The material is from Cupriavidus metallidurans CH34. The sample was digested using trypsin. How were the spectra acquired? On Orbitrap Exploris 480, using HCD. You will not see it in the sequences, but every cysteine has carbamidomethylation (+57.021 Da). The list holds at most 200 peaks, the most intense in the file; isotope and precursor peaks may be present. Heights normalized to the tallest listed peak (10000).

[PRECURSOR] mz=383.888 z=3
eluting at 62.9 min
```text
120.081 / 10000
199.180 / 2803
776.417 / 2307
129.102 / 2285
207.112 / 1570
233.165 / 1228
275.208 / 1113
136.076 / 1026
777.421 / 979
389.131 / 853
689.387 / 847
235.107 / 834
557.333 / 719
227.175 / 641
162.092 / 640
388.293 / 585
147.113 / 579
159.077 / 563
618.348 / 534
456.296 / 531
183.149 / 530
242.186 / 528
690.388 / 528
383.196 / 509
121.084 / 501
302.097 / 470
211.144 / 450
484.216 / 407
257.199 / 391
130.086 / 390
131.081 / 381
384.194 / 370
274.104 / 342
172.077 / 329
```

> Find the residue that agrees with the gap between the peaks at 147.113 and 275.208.
The residue mass of lysine (K) is 128.095, which matches the gap of 128.095.

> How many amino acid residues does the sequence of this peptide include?
10 amino acid residues.

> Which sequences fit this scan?
1. LLFSADDIKK, probability 99%

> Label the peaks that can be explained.
120.081 imm(F) | 121.084 imm(F) 13C | 129.102 y1-H2O | 130.086 y1-NH3 | 131.081 int SA-CO | 147.113 y1 | 159.077 int SA | 199.180 a2 | 207.112 int FS-CO | 227.175 b2 | 235.107 int FS | 242.186 int IK | 257.199 y2-H2O | 274.104 int SAD | 275.208 y2 | 302.097 int ADD | 388.293 y3 | 389.131 int SADD | 618.348 y5 | 689.387 y6 | 690.388 y6 13C | 776.417 y7 | 777.421 y7 13C

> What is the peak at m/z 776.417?
m/z 776.417 is identified as y7, representing the last 7 residues (SADDIKK), charge 1+.